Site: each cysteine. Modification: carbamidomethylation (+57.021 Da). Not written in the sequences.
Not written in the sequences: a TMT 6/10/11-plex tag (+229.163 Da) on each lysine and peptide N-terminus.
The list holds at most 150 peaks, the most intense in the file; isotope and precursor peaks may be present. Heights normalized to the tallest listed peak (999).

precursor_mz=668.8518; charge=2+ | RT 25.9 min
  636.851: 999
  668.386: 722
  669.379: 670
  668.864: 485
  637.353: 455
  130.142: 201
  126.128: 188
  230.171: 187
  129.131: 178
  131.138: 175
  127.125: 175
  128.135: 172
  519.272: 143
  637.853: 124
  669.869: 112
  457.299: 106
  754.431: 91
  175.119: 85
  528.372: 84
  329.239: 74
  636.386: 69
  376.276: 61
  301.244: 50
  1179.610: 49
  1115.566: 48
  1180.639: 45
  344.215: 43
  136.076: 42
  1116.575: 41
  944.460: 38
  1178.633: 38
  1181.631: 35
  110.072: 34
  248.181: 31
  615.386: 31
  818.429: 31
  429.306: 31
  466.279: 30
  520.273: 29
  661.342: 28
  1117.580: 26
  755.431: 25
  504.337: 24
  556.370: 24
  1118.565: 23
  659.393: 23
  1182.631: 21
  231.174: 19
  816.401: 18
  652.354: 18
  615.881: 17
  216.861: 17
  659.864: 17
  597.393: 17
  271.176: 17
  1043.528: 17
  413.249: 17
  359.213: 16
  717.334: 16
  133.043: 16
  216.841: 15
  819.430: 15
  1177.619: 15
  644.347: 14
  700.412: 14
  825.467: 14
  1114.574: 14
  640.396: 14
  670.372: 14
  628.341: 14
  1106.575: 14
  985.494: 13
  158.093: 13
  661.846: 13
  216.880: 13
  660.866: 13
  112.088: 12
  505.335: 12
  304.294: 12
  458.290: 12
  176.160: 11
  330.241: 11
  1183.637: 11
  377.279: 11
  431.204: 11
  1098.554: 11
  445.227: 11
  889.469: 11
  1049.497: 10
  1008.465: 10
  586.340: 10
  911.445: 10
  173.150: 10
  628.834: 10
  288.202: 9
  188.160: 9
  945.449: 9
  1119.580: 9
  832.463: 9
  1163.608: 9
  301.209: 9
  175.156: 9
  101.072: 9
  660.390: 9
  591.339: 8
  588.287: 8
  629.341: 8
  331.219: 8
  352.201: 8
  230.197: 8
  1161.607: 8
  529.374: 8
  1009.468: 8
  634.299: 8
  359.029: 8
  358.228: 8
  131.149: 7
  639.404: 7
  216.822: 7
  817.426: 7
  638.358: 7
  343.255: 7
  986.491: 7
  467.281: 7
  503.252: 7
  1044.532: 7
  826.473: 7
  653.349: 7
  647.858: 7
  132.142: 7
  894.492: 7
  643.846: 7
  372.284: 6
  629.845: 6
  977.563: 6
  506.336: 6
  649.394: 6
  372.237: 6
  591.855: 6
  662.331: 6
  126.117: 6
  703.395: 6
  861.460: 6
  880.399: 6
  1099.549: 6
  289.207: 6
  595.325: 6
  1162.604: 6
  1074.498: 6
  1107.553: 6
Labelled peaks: 175.12 = y1, 288.20 = y2, 519.27 = y4, 634.30 = y5, 880.40 = y7, 1008.47 = y8, 329.24 = b1, 457.30 = b2, 556.37 = b3, 818.43 = b5, 889.47 = b6, 1049.50 = b7, 158.09 = y1-NH3, 271.18 = y2-NH3, 431.20 = y3-NH3, 717.33 = y6-CH4SO, 816.40 = y7-CH4SO, 944.46 = y8-CH4SO, 639.40 = b4-CH4SO, 754.43 = b5-CH4SO, 825.47 = b6-CH4SO, 985.49 = b7-CH4SO, 301.24 = a1, 429.31 = a2, 528.37 = a3, 636.85 = prec-CH4SO 2+, 101.07 = imm Q, 112.09 = imm R-NH3, 133.04 = imm C(cam), 230.17 = intact tag, 126.12 = tag reporter, 126.13 = tag reporter, 127.13 = tag reporter, 128.14 = tag reporter, 129.13 = tag reporter, 130.14 = tag reporter, 131.14 = tag reporter, 131.15 = tag reporter, 132.14 = tag reporter iso1, 231.17 = intact tag iso1, 330.24 = b1 iso1, 520.27 = y4 iso1, 529.37 = a3 iso1, 637.35 = prec-CH4SO 2+ iso1, 637.85 = prec-CH4SO 2+ iso2, 638.36 = prec-CH4SO 2+ iso3, 755.43 = b5-CH4SO iso1, 819.43 = b5 iso1, 826.47 = b6-CH4SO iso1, 986.49 = b7-CH4SO iso1, 1009.47 = y8 iso1
Candidate: VQVM(ox)DACLR (99%)
PTMs: oxidation on M4
Calculated monoisotopic mass: 1335.6842 Da
Precursor error: +3.6 ppm
Bonds covered: 8 of 8
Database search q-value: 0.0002
Taxon: Rattus norvegicus
Neutral mass: 1335.689 Da
Residues the ladder does not order: none

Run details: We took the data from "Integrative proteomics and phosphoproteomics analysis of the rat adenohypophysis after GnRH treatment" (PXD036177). The sample under study is from Rattus norvegicus. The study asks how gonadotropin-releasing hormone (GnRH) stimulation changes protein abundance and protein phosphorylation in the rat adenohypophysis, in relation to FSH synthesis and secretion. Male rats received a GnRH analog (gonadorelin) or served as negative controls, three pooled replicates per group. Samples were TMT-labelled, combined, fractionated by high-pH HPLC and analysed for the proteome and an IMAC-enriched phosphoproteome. The sample: material: adenohypophysis; multiplexed conditions: negative control and GnRH (gonadorelin) treated. Digestion was done with trypsin. The fragmentation method was HCD, and the measurements were made on Q Exactive HF.